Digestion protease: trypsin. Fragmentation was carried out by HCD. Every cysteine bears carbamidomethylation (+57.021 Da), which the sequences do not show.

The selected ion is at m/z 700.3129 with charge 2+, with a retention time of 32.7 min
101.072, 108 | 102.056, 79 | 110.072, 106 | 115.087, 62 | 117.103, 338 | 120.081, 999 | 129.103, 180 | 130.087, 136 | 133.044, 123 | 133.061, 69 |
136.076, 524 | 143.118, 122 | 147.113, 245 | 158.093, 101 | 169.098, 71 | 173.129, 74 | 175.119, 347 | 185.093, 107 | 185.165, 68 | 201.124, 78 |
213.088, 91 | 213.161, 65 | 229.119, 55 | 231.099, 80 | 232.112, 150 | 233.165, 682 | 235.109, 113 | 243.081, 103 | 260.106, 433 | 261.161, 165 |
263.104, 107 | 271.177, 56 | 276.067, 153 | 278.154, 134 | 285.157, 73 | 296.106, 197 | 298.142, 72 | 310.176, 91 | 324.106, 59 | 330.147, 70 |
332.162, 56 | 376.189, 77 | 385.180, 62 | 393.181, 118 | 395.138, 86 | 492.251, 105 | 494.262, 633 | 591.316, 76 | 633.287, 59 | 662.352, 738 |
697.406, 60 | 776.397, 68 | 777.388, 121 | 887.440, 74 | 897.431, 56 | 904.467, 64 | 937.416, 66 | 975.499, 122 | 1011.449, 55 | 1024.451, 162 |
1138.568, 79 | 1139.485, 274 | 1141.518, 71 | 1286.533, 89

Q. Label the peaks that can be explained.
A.
ion	m/z
y1 +K	147.113
y2 +Y	310.176
y4 +PS	494.262
y6 +PA	662.352
y7 +D	777.388
y8 +C	937.416
y9 +S	1024.451
y10 +D	1139.485
y11 +F	1286.533
b2 +IF	261.161
b3 +D	376.189
y1-H2O	129.103
y1-NH3	130.087
a2	233.165
int. PA	169.098
int. PS	185.093
int. DP	213.088
int. FD-CO	235.109
int. FD	263.104
int. CD	276.067
immonium F	120.081
immonium C(cam)	133.044
immonium Y	136.076

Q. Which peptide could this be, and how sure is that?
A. IFDSCDPAPSYK [0.99]

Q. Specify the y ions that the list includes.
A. y1, y2, y4, y6, y7, y8, y9, y10 and y11.